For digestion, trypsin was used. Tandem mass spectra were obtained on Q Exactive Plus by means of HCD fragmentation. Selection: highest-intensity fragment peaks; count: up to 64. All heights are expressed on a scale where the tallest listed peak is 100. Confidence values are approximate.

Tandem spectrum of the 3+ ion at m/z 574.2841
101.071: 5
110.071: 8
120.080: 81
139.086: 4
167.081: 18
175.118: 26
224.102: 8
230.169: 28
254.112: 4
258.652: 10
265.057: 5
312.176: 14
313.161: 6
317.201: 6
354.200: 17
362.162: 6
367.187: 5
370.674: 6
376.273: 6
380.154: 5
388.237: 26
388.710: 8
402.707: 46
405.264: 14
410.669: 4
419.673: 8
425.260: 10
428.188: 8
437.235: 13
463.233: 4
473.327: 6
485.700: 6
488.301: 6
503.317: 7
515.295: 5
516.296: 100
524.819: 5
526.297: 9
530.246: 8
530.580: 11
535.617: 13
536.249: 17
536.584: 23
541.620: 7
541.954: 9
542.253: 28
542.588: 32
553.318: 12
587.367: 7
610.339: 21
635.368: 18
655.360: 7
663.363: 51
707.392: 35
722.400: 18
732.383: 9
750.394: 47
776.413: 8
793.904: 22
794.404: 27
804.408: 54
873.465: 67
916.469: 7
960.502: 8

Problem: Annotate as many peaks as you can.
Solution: 175.118 y1; 312.176 y2; 425.260 y3; 553.318 y4; 610.339 y5; 707.392 y6; 354.200 y6(2+); 317.201 b1; 388.237 b2; 516.296 b3; 663.363 b4; 750.394 b5; 776.413 y7-98; 388.710 y7-98(2+); 873.465 y8-98; 437.235 y8-98(2+); 960.502 y9-98; 732.383 b5-18; 916.469 b7-98; 488.301 a3; 635.368 a4; 722.400 a5; 541.620 precursor-98(3+); 265.057 int(PS[Phospho]); 101.071 immonium Q; 110.071 immonium H; 120.080 immonium F; 230.169 cleaved tag; 541.954 precursor-98(3+) isotope

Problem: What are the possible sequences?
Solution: [TMT6plex]-SAQFSPS[Phospho]PGQIHR - confident

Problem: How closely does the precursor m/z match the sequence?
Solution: Theory gives m/z 574.2838; the error is then +0.5 ppm.

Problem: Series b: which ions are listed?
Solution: b1, b2, b3, b4 and b5.